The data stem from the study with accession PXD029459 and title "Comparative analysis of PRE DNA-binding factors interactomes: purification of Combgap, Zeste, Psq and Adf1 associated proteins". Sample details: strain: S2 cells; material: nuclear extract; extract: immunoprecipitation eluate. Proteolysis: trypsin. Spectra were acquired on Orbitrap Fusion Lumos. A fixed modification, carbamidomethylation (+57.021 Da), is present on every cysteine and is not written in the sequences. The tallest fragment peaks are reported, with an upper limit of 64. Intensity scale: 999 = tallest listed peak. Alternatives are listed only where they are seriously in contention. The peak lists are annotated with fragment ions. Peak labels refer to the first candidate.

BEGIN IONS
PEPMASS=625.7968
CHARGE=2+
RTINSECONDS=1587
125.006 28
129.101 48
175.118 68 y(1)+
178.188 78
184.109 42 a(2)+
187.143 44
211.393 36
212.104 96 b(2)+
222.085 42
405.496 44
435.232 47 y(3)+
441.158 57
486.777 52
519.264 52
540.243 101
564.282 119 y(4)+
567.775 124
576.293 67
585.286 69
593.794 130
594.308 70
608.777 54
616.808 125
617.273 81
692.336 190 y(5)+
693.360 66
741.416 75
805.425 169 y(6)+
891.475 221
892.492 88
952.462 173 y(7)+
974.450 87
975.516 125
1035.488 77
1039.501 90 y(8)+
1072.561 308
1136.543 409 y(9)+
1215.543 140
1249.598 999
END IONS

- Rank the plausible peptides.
  NPSM(ox)LQELM(ox)R
Reliability: firm, 99%

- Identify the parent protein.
  Ubiquilin-like protein (Ubqn, Q9VWD9), residues 197 to 206.